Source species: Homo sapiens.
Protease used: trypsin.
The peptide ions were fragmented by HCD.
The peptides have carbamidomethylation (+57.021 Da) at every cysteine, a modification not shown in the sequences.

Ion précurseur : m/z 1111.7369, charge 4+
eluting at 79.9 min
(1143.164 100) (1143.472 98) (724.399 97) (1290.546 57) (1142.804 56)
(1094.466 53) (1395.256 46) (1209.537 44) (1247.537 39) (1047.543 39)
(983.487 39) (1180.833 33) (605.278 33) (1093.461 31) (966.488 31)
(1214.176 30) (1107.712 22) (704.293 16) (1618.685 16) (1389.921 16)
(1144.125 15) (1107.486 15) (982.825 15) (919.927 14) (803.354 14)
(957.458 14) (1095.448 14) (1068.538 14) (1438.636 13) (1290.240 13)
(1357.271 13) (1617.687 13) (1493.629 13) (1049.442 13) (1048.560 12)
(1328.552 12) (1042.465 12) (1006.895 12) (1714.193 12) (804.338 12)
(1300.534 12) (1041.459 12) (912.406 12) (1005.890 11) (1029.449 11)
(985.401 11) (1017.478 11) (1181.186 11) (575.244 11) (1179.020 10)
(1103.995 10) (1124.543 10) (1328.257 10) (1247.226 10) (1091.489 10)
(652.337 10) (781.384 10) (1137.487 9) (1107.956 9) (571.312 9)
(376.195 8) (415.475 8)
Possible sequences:
#1 MQDSLEVTLPSKQEEEDEEEEEEEKDQPAEMEYLNSR isolated at M+1	85%
#2 MQDSLEVTLPSKQEEEDEEEEEEEKDQ[Deamidated]PAEMEYLNSR	5%
Modified residues: none; Cleavages seen: 12 of 36; Protein match: Transcription cofactor vestigial-like protein 3 (VGLL3, A8MV65); Protein positions: 51-87; Species: Homo sapiens; Neutral mass: 4442.918 Da (M+1 peak); Residues the ladder does not order: M1-Q2, D3-L5, T8-L9, P10-E22, E23-Q27, P28-A29, Y33-L34, N35-R37
Peak identities for the leading candidate:
(1143.164 100)(?) (1143.472 98)(?) (724.399 97)(?) (1290.546 57)(?) (1142.804 56)(y28^3)
(1094.466 53)(y9-18) (1395.256 46)(y35^3) (1209.537 44)(y10) (1247.537 39)(?) (1047.543 39)(?)
(983.487 39)(?) (1180.833 33)(?) (605.278 33)(y10^2) (1093.461 31)(?) (966.488 31)(?)
(1214.176 30)(y30^3) (1107.712 22)(?) (704.293 16)(b6) (1618.685 16)(?) (1389.921 16)(?)
(1144.125 15)(?) (1107.486 15)(?) (982.825 15)(?) (919.927 14)(y15^2) (803.354 14)(b7)
(957.458 14)(?) (1095.448 14)(y9-17) (1068.538 14)(?) (1438.636 13)(?) (1290.240 13)(y32^3)
(1357.271 13)(?) (1617.687 13)(b27^2) (1493.629 13)(?) (1049.442 13)(?) (1048.560 12)(?)
(1328.552 12)(?) (1042.465 12)(y8+i) (1006.895 12)(?) (1714.193 12)(?) (804.338 12)(?)
(1300.534 12)(?) (1041.459 12)(y8) (912.406 12)(y7) (1005.890 11)(?) (1029.449 11)(?)
(985.401 11)(?) (1017.478 11)(b9) (1181.186 11)(?) (575.244 11)(b5) (1179.020 10)(?)
(1103.995 10)(?) (1124.543 10)(?) (1328.257 10)(?) (1247.226 10)(y31^3) (1091.489 10)(?)
(652.337 10)(y5) (781.384 10)(y6) (1137.487 9)(?) (1107.956 9)(?) (571.312 9)(?)
(376.195 8)(y3) (415.475 8)(?)